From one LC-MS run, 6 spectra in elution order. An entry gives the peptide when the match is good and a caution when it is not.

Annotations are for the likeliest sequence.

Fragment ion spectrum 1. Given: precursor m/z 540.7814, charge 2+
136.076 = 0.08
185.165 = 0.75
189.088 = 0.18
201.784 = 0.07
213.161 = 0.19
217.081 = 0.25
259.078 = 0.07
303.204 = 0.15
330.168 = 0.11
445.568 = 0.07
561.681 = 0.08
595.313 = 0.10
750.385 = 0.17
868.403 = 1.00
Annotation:
303.204,y3
595.313,y5
868.403,y8
213.161,b2
185.165,a2
136.076,immonium Y
Leading candidate: VISGEYEGVK (confidence 90%)
Modifications: none | Chemical formula: C48H77N11O17 | Calculated monoisotopic mass: 1079.5499 Da | Precursor mass error: -1.5 ppm | Backbone bonds with an ion: 3 of 9 | Protein's organism: Eubacterium maltosivorans | Precursor neutral mass: 1079.548 Da

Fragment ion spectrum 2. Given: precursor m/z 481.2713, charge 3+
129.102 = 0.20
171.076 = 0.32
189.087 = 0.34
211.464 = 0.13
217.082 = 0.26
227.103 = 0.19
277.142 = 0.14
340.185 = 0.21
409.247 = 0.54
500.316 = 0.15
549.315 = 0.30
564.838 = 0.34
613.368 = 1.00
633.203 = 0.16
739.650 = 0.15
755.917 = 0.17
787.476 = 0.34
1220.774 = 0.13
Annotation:
787.476,y6
500.316,y8²⁺
564.838,y9²⁺
613.368,y10²⁺
409.247,y10³⁺
217.082,b2
129.102,y1-H2O
189.087,a2
227.103,internal PE
340.185,internal PEL
Leading candidate: TDPELVKENIRK (confidence 90%)
Modifications: none | Chemical formula: C62H108N18O21 | Calculated monoisotopic mass: 1440.7936 Da | Precursor mass error: -1.1 ppm | Backbone bonds with an ion: 4 of 11 | Protein's organism: Eubacterium maltosivorans | Precursor neutral mass: 1440.792 Da

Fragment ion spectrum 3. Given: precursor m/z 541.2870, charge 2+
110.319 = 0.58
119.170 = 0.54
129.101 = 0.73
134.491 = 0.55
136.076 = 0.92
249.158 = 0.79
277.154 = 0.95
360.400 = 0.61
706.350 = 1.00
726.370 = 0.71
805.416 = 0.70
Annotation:
706.350,y6
805.416,y7
277.154,b2
129.101,y1-H2O
249.158,a2
136.076,immonium Y
Leading candidate: YIVPNAYNK (confidence 90%)
Modifications: none | Chemical formula: C51H76N12O14 | Calculated monoisotopic mass: 1080.5604 Da | Precursor mass error: -0.9 ppm | Backbone bonds with an ion: 2 of 8 | Protein's organism: Eubacterium maltosivorans | Precursor neutral mass: 1080.559 Da

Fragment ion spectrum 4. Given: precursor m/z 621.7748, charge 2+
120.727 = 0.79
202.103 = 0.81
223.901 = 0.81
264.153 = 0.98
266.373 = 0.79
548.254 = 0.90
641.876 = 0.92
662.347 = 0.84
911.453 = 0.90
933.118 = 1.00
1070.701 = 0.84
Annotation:
548.254,y4
911.453,y7
Leading candidate: SDESYLNMQR (confidence 60%)
Precursor neutral mass: 1241.535 Da

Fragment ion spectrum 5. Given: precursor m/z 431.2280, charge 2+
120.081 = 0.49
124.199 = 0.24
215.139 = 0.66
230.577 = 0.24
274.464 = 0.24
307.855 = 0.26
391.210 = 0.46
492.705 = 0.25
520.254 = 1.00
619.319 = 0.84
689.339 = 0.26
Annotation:
391.210,y3
520.254,y4
619.319,y5
215.139,a2
Leading candidate: ELVEICR (confidence 99%)
Modifications: none | Chemical formula: C36H64N10O12S | Calculated monoisotopic mass: 860.4426 Da | Precursor mass error: -1.3 ppm | Backbone bonds with an ion: 3 of 6 | Protein's organism: Eubacterium maltosivorans | Precursor neutral mass: 860.441 Da

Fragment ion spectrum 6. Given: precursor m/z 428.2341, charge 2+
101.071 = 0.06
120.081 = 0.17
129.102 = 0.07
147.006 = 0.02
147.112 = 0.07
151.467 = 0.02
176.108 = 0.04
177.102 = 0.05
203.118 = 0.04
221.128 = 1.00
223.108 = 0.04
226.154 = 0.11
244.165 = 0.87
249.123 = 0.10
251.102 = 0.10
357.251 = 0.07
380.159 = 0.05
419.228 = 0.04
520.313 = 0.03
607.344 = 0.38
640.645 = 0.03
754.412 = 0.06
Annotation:
147.112,y1
244.165,y2
357.251,y3
520.313,y4
607.344,y5
754.412,y6
249.123,b2
129.102,y1-H2O
226.154,y2-H2O
221.128,a2
419.228,prec-H2O²⁺
223.108,internal SY-CO
251.102,internal SY
120.081,immonium F
Leading candidate: TFSYIPK (confidence 99%)
Modifications: none | Chemical formula: C42H62N8O11 | Calculated monoisotopic mass: 854.4538 Da | Precursor mass error: -0.2 ppm | Backbone bonds with an ion: 6 of 6 | Protein's organism: Eubacterium maltosivorans | Precursor neutral mass: 854.454 Da

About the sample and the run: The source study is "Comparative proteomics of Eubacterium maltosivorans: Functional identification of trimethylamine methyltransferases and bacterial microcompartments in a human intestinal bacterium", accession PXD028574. Sample origin: Eubacterium maltosivorans. The sample: material: cells; medium: basal medium with 2.5 g/L peptone and 2.5 g/L yeast extract; time: late exponential phase. Protease for the digest: trypsin. The instrument was Orbitrap Exploris 480, and the fragmentation method was HCD.